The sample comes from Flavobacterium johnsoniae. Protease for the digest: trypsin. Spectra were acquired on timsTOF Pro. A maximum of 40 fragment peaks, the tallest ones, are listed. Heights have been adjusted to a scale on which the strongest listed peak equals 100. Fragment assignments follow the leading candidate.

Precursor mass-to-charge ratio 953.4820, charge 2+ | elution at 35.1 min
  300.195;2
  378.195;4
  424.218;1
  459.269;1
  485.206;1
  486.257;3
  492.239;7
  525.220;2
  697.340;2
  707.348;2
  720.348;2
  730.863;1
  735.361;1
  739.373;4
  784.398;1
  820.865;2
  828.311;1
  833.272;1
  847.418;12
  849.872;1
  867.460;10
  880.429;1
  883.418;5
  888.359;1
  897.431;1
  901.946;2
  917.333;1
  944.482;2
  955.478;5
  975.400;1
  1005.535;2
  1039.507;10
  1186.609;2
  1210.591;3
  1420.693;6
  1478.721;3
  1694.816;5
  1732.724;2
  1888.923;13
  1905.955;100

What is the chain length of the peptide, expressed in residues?
It contains 19 residues.

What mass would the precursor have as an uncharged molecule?
The value is 1904.949 Da, the product of (m/z − 1.00728) and 2.

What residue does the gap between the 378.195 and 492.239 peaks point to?
The two peaks differ by 114.044; this matches asparagine (N), residue mass 114.043.

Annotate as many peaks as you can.
ion	m/z
y4	378.195
y5	492.239
y7	720.348
y8	883.418
y10	1039.507
y14	1420.693
y15++	739.373
y17++	847.418
b3	300.195
b5	486.257
b7	697.340
b9	867.460
b12	1186.609
y15-NH3++	730.863
b11-H2O	1005.535
parent-H2O++	944.482
parent	1905.955

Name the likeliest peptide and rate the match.
  LVSEGPNGLGVYDINSGSK: very high

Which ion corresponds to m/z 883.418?
The identity of the m/z 883.418 peak is y8: the last 8 residues (YDINSGSK), charge 1+.